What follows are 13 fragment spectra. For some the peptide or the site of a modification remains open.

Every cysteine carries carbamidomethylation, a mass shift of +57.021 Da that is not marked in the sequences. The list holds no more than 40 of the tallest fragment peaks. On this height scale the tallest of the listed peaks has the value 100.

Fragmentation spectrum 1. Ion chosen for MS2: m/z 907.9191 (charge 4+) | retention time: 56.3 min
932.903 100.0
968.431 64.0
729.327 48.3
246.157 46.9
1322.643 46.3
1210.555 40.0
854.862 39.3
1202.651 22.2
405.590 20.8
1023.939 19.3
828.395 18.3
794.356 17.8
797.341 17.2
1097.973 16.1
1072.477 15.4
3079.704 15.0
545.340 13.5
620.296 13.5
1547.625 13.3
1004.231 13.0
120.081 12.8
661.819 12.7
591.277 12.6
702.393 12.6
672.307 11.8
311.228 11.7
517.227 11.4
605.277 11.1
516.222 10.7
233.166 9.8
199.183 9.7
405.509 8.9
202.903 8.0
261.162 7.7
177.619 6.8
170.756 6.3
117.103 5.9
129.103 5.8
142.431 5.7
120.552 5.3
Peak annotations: 246.16 y2 +AR, 672.31 y6, 729.33 y7 +G, 828.40 y8 +V, 1072.48 y10 +ED, 797.34 y15^2, 854.86 y16^2 +D, 932.90 y18^2 +GV, 968.43 y19^2 +A, 261.16 b2 +FL, 605.28 b11^2, 1322.64 b12 +L, 661.82 b12^2, 517.23 y5-H2O, 1023.94 y20-NH3^2, 233.17 a2, 120.08 Imm-F
Best match: FLNEHPGGEEVLLEQAGVDASESFEDVGHSSDAR via the M+1 peak (probable)

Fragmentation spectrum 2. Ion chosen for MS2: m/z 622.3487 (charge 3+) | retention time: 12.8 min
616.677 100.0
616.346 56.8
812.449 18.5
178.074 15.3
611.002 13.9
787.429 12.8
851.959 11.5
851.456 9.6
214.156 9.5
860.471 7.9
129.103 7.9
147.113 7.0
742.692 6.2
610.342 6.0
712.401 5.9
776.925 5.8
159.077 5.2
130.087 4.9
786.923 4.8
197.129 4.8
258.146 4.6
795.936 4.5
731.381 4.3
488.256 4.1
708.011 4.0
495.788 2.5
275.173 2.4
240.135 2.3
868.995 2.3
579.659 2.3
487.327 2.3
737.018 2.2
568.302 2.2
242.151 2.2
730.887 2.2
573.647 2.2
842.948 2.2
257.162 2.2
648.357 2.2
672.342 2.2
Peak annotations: 147.11 y1 +K, 275.17 y2 +Q, 487.33 y4 +VL, 648.36 y10^2, 712.40 y11^2 +K, 776.93 y12^2 +E, 812.45 y13^2 +A, 869.00 y14^2 +L, 579.66 y14^3, 242.15 b2 +QL, 795.94 b13^2, 129.10 y1-H2O, 130.09 y1-NH3, 257.16 y2-H2O, 258.15 y2-NH3, 860.47 y14-NH3^2, 488.26 b8-NH3^2, 730.89 b12-NH3^2, 786.92 b13-H2O^2, 787.43 b13-NH3^2, 851.46 b14-NH3^2, 214.16 a2, 616.35 prec-H2O^3, 616.68 prec-NH3^3, 851.96 b14-NH3^2 13C
Best match: QLAEKREHEKEVLQK (confident)

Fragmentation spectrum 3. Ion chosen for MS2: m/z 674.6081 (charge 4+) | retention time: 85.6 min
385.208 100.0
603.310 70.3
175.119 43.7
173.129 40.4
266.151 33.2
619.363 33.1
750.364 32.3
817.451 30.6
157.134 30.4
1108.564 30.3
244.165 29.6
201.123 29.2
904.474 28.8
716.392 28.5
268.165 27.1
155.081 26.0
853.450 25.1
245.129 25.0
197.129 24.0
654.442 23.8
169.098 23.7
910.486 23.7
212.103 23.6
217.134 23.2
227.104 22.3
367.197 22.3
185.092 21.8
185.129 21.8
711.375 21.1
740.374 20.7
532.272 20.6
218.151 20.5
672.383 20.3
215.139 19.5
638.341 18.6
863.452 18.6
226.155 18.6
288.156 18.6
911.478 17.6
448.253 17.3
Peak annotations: 175.12 y1 +R, 532.27 y4 +EVE, 603.31 y5 +A, 716.39 y6 +L, 904.47 y8 +ST, 1108.56 b12, 711.38 b15^2 +KNA, 169.10 b2-NH3, 212.10 int GGP
Best match: KGGPSPGDVEAIKNAIANASTLAEVER via the M+1 peak (probable); alternatively KGGPSPGDVEAIKNAIAN(deam)ASTLAEVER (unlikely)

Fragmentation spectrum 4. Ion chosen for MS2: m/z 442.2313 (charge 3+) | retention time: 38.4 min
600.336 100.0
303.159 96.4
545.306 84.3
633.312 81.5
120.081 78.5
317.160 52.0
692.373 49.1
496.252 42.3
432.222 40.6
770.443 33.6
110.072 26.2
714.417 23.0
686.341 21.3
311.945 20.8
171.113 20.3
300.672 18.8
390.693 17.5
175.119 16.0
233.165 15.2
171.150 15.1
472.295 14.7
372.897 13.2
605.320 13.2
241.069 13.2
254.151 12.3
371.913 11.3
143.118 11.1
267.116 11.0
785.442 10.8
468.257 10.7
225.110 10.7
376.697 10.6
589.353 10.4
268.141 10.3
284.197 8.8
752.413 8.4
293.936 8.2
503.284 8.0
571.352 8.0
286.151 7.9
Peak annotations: 175.12 y1 +R, 432.22 y3 +EQ, 545.31 y4 +L, 692.37 y5 +F, 268.14 b2 +(pyro)-QR, 496.25 b4 +VE, 633.31 b5 +H, 317.16 b5^2, 390.69 b6^2 +F, 286.15 y2-NH3, 468.26 a4, 605.32 a5, 110.07 Imm-H, 120.08 Imm-F
Best match: (pyro)-QRVEHFLEQR (confident)

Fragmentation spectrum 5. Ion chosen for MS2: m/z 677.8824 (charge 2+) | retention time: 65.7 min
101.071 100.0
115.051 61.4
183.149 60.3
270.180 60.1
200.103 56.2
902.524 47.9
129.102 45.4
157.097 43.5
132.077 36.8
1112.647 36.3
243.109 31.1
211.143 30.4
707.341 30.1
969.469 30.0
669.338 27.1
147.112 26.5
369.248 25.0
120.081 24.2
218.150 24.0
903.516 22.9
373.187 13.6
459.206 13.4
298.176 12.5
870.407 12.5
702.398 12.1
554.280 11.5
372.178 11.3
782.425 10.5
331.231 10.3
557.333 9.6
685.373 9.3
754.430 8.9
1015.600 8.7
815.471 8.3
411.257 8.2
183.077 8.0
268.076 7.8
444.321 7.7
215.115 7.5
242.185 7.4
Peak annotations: 147.11 y1 +K, 218.15 y2 +A, 331.23 y3 +L, 444.32 y4 +L, 702.40 y6 +EE, 815.47 y7 +L, 902.52 y8 +S, 1015.60 y9 +L, 1112.65 y10 +P, 115.05 b1 +(carb)-A, 243.11 b2 +Q, 129.10 y1-H2O, 685.37 y6-NH3, 215.12 a2, 298.18 int PLS, 372.18 int LEE, 411.26 int PLSL, 459.21 int SLEE, 101.07 Imm-Q
Best match: (carb)-AQPLSLEELLAK (confident)

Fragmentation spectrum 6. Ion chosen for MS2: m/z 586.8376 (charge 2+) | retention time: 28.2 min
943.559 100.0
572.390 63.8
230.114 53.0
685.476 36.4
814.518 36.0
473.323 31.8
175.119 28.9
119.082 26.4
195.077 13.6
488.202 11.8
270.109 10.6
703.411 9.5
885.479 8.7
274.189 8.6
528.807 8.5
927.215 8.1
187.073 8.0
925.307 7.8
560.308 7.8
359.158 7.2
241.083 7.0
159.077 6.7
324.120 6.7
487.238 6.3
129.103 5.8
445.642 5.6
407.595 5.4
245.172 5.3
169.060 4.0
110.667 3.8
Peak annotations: 175.12 y1 +R, 274.19 y2 +V, 473.32 y4 +AK, 572.39 y5 +V, 685.48 y6 +I, 814.52 y7 +E, 943.56 y8 +E, 230.11 b2 +TQ, 359.16 b3 +E, 488.20 b4 +E
Best match: TQEEIVAKVR (confident)

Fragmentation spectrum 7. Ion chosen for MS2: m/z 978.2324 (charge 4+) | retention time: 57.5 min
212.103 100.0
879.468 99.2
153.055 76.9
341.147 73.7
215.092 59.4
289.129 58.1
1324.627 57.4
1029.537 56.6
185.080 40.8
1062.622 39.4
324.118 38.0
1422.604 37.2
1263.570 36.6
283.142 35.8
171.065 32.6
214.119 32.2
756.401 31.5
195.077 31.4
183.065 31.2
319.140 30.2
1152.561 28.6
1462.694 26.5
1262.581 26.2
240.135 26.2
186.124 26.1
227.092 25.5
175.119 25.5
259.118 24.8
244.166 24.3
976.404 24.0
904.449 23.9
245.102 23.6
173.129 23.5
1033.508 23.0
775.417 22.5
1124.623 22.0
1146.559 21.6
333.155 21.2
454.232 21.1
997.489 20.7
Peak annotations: 775.42 y6, 1033.51 y8 +EE, 1262.58 y10 +ND, 1462.69 y12 +SL, 1152.56 y30^3, 212.10 b2 +NP, 341.15 b3 +E, 454.23 b4 +L, 195.08 b2-NH3, 324.12 b3-NH3, 283.14 int PNA
Best match: NPELPNAAQAQKEEQLKIDEAESLNDEELEEKEK via the M+1 peak (possible)

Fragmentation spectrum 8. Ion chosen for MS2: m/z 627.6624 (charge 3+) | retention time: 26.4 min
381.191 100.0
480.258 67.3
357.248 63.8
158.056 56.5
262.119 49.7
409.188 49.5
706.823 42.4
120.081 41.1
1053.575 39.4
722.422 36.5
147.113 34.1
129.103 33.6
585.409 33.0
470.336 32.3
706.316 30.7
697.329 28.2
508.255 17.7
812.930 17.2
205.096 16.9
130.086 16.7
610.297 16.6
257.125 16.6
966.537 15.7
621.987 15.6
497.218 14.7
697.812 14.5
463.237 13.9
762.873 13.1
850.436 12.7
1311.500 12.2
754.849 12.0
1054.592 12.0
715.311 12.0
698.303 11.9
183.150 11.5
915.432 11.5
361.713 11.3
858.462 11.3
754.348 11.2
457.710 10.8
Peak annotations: 147.11 y1 +K, 357.25 y3 +PL, 470.34 y4 +I, 722.42 y6 +HD, 361.71 y6^2, 966.54 y8 +PF, 1053.58 y9 +S, 812.93 y14^2, 158.06 b1 +(carb)-N, 257.13 b2 +V, 715.31 b6, 915.43 b8 +IS, 706.32 b12^2, 762.87 b13^2 +I, 129.10 y1-H2O, 130.09 y1-NH3, 697.33 b12-H2O^2, 697.81 b12-NH3^2, 754.35 b13-NH3^2, 621.99 prec-NH3^3, 497.22 int PFHD, 610.30 int PFHDI, 120.08 Imm-F, 706.82 b12^2 13C, 754.85 b13-NH3^2 13C
Best match: (carb)-NVTGHYISPFHDIPLK (confident)

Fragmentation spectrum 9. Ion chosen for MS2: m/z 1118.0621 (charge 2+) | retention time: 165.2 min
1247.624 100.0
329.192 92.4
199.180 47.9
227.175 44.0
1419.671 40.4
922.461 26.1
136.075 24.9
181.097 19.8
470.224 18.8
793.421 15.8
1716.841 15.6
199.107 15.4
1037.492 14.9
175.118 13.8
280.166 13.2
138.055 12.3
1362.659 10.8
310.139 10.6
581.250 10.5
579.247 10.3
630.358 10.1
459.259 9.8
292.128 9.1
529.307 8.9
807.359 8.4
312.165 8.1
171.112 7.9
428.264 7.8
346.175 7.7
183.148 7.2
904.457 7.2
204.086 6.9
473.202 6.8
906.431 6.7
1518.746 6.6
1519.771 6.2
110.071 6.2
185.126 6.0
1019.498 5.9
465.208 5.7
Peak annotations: 175.12 y1 +R, 329.19 y3 +PG, 428.26 y4 +V, 529.31 y5 +T, 630.36 y6 +T, 793.42 y7 +Y, 922.46 y8 +E, 1037.49 y9 +D, 1247.62 y11 +PI, 1362.66 y12 +D, 1419.67 y13 +G, 1518.75 y14 +V, 1716.84 y16 +PT, 312.17 y3-NH3, 904.46 y8-H2O, 171.11 int PT-CO, 181.10 int PT-H2O, 199.11 int PT, 470.22 int PTVGD, 136.08 Imm-Y
Best match: (ac)-IIYSPTVGDPIDEYTTVPGR (confident)

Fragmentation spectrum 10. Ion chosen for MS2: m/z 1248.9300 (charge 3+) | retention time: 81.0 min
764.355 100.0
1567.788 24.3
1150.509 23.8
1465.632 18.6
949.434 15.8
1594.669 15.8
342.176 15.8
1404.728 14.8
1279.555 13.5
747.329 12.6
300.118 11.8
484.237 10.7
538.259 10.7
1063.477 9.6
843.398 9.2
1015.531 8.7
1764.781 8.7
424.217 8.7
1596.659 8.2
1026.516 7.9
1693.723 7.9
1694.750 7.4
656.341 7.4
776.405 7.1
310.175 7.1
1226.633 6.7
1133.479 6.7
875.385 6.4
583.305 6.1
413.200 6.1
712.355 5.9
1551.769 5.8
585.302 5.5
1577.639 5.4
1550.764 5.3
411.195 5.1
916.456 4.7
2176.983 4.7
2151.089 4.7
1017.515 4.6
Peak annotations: 310.18 y2 +YK, 424.22 y3 +N, 538.26 y4 +N, 764.36 y6 +PE, 949.43 y8 +GQ, 1063.48 y9 +N, 1150.51 y10 +S, 1279.56 y11 +E, 1465.63 y12 +W, 1594.67 y13 +E, 1693.72 y14 +V, 342.18 b3 +NQV, 916.46 b8, 1015.53 b9 +V, 1026.52 b18^2, 2151.09 b19 +V, 747.33 y6-NH3, 875.39 y7-NH3, 1133.48 y10-NH3, 1577.64 y13-NH3, 411.20 b4-H2O, 300.12 int PSD, 413.20 int PSDI
Best match: NQVSLTCLVK(ac)GFYPSDISVEWESNGQPENNYK (probable)

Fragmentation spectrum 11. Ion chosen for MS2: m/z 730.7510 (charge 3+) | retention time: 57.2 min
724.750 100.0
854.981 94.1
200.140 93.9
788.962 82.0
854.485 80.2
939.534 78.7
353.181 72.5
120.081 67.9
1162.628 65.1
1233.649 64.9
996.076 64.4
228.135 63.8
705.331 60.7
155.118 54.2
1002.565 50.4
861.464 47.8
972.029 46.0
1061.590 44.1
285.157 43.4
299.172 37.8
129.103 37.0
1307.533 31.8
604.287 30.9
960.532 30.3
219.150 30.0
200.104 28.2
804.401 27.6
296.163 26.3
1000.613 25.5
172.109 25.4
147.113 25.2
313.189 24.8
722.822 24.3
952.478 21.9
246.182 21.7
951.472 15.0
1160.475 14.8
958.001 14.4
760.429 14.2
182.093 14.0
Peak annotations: 147.11 y1 +K, 246.18 y2 +V, 1000.61 y9, 788.96 y14^2, 854.49 y15^2 +M, 939.53 y17^2 +GL, 996.08 y18^2 +I, 200.10 b2 +QA, 313.19 b3 +I, 129.10 y1-H2O, 182.09 b2-H2O, 296.16 b3-NH3, 353.18 b4-NH3, 172.11 a2, 724.75 prec-H2O^3, 854.98 y15^2 13C
Best match: QAIGLMGYRLSPQTLTTIVK (probable)

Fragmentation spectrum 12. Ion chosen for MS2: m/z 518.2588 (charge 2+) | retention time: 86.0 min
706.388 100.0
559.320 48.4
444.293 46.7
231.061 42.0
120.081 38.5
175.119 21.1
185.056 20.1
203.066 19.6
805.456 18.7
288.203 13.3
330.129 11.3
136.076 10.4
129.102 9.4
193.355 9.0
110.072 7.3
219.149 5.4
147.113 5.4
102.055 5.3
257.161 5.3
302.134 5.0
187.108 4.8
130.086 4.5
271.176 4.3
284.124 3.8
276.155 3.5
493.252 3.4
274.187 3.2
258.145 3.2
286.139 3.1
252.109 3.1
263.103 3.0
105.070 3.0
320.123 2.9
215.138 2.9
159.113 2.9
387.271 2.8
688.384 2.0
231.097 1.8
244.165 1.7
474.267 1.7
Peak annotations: 175.12 y1 +R, 274.19 y2 +V, 387.27 y3 +L, 444.29 y4 +G, 559.32 y5 +D, 706.39 y6 +F, 805.46 y7 +V, 231.06 b2 +DN(deam), 330.13 b3 +V, 257.16 y2-NH3, 688.38 y6-H2O, 203.07 a2, 302.13 a3, 263.10 int FD, 286.14 int DGL, 320.12 int FDG, 120.08 Imm-F
Best match: DN(deam)VFDGLVR (confident)

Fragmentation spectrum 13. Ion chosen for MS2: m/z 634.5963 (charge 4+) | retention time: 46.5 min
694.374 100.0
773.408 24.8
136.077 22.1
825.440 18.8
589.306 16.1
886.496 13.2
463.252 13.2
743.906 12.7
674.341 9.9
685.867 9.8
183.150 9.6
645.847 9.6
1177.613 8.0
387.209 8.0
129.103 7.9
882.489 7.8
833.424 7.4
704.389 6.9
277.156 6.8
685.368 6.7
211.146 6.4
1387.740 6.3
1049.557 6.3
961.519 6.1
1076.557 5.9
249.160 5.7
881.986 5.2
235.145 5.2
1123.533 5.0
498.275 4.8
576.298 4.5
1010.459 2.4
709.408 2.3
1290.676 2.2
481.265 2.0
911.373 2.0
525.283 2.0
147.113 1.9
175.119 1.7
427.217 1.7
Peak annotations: 175.12 y1 +R, 576.30 y4 +QWS, 704.39 y5 +K, 833.42 y6 +E, 961.52 y7 +K, 481.27 y7^2, 1076.56 y8 +D, 1177.61 y9 +T, 589.31 y9^2, 1290.68 y10 +L, 645.85 y10^2, 1387.74 y11 +P, 694.37 y11^2, 463.25 y11^3, 743.91 y12^2 +V, 825.44 y13^2 +Y, 881.99 y14^2 +I, 674.34 b6, 773.41 b7 +V, 387.21 b7^2, 886.50 b8 +I, 1049.56 b9 +Y, 525.28 b9^2, 685.37 y11-H2O^2, 685.87 y11-NH3^2, 709.41 b7-CH4SO, 183.15 int PL-CO, 211.15 int PL, 249.16 int IY-CO, 277.16 int IY, 136.08 Imm-Y, 882.49 y14^2 13C
Best match: MKPLM(ox)GVIYVPLTDKEKQWSR (possible); alternatively M(ox)KPLMGVIYVPLTDKEKQWSR (possible)

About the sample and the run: Sample organism: Homo sapiens. Enzyme: trypsin. Which fragmentation method? HCD.